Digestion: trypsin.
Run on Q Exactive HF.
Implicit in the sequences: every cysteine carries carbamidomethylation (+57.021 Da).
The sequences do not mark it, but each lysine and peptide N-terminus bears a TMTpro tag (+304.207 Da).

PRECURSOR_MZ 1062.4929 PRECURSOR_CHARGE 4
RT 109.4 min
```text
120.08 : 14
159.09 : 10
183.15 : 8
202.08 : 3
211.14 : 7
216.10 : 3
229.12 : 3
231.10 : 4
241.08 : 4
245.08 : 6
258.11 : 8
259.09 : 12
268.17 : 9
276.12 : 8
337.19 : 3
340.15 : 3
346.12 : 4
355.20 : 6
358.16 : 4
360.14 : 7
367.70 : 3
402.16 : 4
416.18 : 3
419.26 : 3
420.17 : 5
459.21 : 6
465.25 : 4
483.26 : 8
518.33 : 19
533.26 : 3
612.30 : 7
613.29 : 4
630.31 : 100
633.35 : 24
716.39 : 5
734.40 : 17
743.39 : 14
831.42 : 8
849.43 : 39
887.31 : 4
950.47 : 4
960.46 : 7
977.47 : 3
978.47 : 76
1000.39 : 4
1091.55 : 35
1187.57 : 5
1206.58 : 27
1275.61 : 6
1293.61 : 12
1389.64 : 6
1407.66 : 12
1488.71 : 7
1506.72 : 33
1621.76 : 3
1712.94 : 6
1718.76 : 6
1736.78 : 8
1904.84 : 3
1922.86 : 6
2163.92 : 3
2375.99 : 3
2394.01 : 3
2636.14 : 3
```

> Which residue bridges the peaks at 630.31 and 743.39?
It works out to 113.08, which fits leucine or isoleucine (L/I) (residue mass 113.08).

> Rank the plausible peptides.
GGVDTDELDSNVDDWEEETIEFFVTEEVIPLGSQE
Match probability: 99%
Close rivals: -

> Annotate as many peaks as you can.
120.08: immonium F | 159.09: immonium W | 183.15: internal IP-CO | 202.08: internal SN | 211.14: internal IP | 216.10: internal SQ | 229.12: internal LD | 231.10: internal ET | 245.08: internal DE | 258.11: y2-H2O | 259.09: y2-NH3 | 268.17: internal PLG | 276.12: y2 | 340.15: internal DEL-H2O | 346.12: y3-NH3 | 355.20: internal PLGS | 358.16: internal DEL | 360.14: internal EET | 402.16: y4-H2O | 416.18: internal DSNV | 419.26: b2 | 420.17: y4 | 459.21: internal TDEL | 483.26: internal PLGSQ | 518.33: b3 | 533.26: y5 | 612.30: y6-H2O | 613.29: y6-NH3 | 630.31: y6 | 633.35: b4 | 716.39: b5-H2O | 734.40: b5 | 743.39: y7 | 831.42: b6-H2O | 849.43: b6 | 950.47: a7 | 960.46: b7-H2O | 978.47: b7 | 1091.55: b8 | 1206.58: b9 | 1275.61: b10-H2O | 1293.61: b10 | 1389.64: b11-H2O | 1407.66: b11 | 1488.71: b12-H2O | 1506.72: b12 | 1621.76: b13 | 1718.76: b14-H2O | 1736.78: b14 | 1904.84: b15-H2O | 1922.86: b15 | 2163.92: b17-NH3 | 2394.01: b19-NH3 | 2636.14: b21-NH3

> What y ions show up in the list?
y2, y4, y5, y6 and y7.